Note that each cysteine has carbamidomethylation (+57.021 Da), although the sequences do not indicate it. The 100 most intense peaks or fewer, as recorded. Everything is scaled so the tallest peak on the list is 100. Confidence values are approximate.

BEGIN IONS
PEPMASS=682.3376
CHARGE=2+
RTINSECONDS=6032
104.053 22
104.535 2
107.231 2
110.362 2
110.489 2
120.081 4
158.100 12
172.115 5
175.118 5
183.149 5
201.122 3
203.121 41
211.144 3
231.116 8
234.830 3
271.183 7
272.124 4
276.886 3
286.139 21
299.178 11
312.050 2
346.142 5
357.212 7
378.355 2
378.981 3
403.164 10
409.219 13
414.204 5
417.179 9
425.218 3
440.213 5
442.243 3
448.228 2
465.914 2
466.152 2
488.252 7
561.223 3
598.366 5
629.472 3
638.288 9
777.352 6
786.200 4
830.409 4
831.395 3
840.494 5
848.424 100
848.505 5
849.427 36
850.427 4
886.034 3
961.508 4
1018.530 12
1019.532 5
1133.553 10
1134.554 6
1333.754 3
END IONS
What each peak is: 104.053 = M immonium; 120.081 = F immonium; 175.118 = y1; 183.149 = LP-CO internal; 203.121 = a2; 211.144 = LP internal; 231.116 = b2; 272.124 = VDG internal; 286.139 = DGL internal; 346.142 = b3; 403.164 = b4; 409.219 = y3; 440.213 = PIND internal; 638.288 = y5; 830.409 = y7-H2O; 831.395 = y7-NH3; 848.424 = y7; 849.427 = y7 iso1; 850.427 = y7 iso2; 961.508 = y8; 1018.530 = y9; 1019.532 = y9 iso1; 1133.553 = y10; 1134.554 = y10 iso1
Match: MVDGLPINDFSR
Match probability: 99%
Mods: none
Calculated monoisotopic mass: 1362.6602 Da
Precursor error: +0.3 ppm
Explained intensity: 71%
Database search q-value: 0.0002
From protein: Malate dehydrogenase (MDH1, A0A671TE49)
Neutral mass: 1362.661 Da

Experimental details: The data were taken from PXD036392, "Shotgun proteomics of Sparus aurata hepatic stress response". Sample source (organism): Sparus aurata. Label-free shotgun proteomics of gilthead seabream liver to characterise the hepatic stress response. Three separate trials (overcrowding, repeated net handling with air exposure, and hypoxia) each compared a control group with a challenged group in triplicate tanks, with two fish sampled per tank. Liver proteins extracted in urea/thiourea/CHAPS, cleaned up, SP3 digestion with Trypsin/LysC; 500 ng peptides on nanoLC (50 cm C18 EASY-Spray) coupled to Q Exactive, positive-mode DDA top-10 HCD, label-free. The proteins had been digested by trypsin. Instrument = Q Exactive.